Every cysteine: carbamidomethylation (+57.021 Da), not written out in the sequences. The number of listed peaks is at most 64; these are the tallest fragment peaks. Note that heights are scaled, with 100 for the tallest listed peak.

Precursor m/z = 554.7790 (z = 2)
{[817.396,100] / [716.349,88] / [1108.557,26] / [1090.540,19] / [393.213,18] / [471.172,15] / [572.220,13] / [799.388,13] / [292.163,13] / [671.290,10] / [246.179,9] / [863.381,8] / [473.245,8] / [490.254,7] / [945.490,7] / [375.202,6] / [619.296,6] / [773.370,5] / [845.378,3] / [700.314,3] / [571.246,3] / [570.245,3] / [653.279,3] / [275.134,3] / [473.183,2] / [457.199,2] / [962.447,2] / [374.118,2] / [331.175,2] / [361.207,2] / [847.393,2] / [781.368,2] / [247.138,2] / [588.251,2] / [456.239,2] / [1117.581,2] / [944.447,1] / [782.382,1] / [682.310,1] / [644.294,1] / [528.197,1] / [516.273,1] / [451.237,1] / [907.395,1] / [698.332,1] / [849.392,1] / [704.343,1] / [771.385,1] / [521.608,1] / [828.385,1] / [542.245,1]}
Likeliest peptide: YKTPEEDVK
P(correct): 99%
Modified residues: none
Elemental formula: C49H77N11O18
Monoisotopic mass: 1107.5448 Da
Intensity explained: 80%
Protein's organism: Homo sapiens
Assignments:
mz,ion
246.18,y2
361.21,y3
490.25,y4
619.30,y5
716.35,y6
817.40,y7
945.49,y8
473.25,y8 2+
292.16,b2
393.21,b3
863.38,b7
962.45,b8
698.33,y6-H2O
799.39,y7-H2O
275.13,b2-NH3
375.20,b3-H2O
845.38,b7-H2O
944.45,b8-H2O
1108.56,precursor
374.12,EED internal
471.17,PEED internal
570.25,PEEDV internal

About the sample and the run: The sample is from Homo sapiens. The protease here was trypsin. The peptides were measured on timsTOF Pro. Fragment peaks have been charge-reduced to 1+ wherever their charge could be determined.